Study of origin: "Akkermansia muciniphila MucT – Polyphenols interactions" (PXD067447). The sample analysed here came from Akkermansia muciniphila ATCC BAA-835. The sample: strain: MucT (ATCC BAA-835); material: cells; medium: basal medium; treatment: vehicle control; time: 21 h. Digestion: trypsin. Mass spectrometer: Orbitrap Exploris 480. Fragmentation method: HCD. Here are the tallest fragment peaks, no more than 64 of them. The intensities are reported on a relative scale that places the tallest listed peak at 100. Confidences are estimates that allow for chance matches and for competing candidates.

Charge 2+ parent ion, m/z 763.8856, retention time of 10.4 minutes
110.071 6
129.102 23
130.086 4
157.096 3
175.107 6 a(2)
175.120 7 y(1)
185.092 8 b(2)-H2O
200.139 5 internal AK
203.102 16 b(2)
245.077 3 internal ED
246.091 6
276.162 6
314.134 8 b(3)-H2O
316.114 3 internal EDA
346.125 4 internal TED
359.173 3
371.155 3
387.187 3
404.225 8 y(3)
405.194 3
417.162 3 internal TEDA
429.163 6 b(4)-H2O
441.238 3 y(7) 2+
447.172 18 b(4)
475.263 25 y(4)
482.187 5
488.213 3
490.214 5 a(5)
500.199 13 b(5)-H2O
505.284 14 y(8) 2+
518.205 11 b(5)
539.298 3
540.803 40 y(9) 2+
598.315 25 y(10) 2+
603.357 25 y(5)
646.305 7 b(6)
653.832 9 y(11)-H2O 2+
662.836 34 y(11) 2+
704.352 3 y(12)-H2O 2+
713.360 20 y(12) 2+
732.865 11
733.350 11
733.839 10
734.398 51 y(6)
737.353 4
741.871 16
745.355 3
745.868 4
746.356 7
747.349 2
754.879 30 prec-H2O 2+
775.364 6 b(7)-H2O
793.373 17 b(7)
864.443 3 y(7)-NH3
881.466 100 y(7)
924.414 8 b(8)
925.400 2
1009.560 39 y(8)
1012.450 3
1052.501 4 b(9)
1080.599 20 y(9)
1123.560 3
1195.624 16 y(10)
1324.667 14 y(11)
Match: TTEDAKFMKAQTR
Conf.: 0.99
Competing matches: nothing close
Modifications: none
Elemental formula: C64H107N19O22S
Theoretical neutral mass: 1525.7559 Da
Precursor mass error: +0.5 ppm
Intensity explained: 81%
Cleavages seen: 11 of 12
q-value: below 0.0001
From protein: Beta-galactosidase (Amuc_0771, B2UQ71)
Protein positions: 164-176
Taxon: Akkermansia muciniphila
Measured neutral mass: 1525.757 Da